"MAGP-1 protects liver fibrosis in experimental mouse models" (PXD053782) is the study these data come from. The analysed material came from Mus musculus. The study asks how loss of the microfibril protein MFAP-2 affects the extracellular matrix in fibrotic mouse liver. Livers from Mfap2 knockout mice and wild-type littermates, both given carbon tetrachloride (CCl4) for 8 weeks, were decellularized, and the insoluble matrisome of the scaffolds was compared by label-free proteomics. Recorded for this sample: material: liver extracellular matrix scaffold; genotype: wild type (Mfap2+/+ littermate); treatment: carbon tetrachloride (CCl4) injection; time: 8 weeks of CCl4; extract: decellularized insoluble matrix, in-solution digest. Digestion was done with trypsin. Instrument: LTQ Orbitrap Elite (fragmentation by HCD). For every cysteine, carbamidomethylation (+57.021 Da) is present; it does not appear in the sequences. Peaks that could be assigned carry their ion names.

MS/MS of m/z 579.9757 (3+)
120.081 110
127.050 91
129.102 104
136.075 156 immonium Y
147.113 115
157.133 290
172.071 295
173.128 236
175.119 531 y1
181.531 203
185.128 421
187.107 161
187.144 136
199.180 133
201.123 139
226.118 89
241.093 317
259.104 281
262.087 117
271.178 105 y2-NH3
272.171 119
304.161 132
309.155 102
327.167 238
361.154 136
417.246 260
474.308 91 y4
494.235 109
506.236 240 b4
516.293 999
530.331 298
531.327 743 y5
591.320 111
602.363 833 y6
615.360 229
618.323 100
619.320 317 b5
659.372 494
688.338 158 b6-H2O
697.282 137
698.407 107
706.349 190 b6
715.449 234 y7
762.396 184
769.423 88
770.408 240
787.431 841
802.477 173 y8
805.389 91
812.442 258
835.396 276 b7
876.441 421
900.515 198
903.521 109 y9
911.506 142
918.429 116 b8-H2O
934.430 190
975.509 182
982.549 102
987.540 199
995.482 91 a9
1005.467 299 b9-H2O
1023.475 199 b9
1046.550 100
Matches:
1. RDAYISETSIAGSVLR, 99%
Monoisotopic mass: 1736.9057 Da
Error: -0.3 ppm
Explained intensity: 33%
Bonds covered: 10 of 15
Organism: Mus musculus
Observed mass: 1736.905 Da
Stretches of unproven order: R1-Y4, S13-L15
Apparently also in the isolation window: GNSLQEILER, 2+, precursor 579.81. Ions: 172.07 -> b2, 259.10 -> b3, 304.16 -> y2, 417.25 -> y3, 530.33 -> y4, 659.37 -> y5, 787.43 -> y6, 900.52 -> y7